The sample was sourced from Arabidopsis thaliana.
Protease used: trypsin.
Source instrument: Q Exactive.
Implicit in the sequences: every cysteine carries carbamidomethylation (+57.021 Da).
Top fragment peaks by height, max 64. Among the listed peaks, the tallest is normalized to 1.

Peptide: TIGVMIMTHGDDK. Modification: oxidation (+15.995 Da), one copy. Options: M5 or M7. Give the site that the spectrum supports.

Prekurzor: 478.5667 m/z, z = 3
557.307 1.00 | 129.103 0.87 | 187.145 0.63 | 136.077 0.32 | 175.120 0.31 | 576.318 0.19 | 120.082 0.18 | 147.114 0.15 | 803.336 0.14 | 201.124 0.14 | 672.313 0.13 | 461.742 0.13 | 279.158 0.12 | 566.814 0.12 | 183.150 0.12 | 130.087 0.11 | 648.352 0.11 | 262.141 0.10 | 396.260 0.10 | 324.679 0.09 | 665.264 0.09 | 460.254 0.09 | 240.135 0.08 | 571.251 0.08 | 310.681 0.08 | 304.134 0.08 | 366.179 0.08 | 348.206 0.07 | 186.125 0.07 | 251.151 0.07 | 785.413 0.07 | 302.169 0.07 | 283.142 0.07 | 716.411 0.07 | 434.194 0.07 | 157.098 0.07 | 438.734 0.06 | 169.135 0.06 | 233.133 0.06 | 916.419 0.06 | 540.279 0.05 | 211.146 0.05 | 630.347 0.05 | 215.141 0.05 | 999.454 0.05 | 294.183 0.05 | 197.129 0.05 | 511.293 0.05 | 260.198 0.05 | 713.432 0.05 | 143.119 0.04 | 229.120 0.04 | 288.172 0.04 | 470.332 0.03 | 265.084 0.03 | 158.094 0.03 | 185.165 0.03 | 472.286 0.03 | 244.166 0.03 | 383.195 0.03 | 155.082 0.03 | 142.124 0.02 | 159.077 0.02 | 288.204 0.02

Localization to M5 is in line with y7 at 803.336 and y8 at 916.419; localization to M7 is not. Localized to M5: TIGVM(ox)IMTHGDDK.

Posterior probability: 0.99
Ions assigned: 147.114 (y1), 262.141 (y2), 434.194 (y4), 571.251 (y5), 803.336 (y7), 916.419 (y8), 215.141 (b2), 129.103 (y1-H2O), 130.087 (y1-NH3), 197.129 (b2-H2O), 187.145 (a2), 244.166 (a3)